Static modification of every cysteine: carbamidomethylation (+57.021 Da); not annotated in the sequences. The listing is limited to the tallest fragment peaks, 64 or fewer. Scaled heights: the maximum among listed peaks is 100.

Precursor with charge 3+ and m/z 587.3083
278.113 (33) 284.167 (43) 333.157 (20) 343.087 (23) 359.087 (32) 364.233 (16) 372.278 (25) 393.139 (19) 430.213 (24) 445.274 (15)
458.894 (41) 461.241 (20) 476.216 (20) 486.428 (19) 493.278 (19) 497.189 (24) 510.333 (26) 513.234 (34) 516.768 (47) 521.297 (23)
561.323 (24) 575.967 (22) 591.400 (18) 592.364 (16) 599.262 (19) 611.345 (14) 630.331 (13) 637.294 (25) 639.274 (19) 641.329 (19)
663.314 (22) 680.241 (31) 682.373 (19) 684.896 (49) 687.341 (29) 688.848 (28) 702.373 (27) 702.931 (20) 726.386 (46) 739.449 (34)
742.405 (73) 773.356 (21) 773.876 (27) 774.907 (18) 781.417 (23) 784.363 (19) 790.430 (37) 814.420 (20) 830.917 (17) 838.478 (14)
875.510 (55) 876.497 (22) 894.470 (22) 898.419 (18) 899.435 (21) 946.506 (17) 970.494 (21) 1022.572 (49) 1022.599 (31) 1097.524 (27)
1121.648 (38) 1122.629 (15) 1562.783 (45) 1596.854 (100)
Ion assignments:
ion	m/z
y2	284.167
y4	510.333
y7	875.510
y8	1022.572
y9	1121.648
y9++	561.323
y13	1596.854
b2	278.113
b3	393.139
b5	639.274
y13-NH3++	790.430
int(LLH)	364.233
int(DFVV)	461.241
int(NDFV)	476.216
int(FVVF)	493.278
Candidate: YNDFVVFHEVLLHK
Assignment confidence: 99%
Chemical formula: C85H122N20O21; Precursor error: -3.6 ppm; Bonds covered: 8 of 13; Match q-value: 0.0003; Protein match: Sorting nexin-8 (Snx8, Q8CFD4); Organism: Mus musculus; Measured neutral mass: 1758.903 Da; Order not fixed by the main ion series: F4-V5, H8-V10, H13-K14

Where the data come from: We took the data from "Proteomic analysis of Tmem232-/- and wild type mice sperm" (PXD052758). Organism(s): Mus musculus. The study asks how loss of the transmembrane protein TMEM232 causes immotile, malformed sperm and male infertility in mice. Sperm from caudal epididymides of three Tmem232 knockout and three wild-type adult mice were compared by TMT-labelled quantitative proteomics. Digest: trypsin. Mass spectrometer used: timsTOF Pro. Fragments with a clear isotope pattern were recalculated as singly charged ions.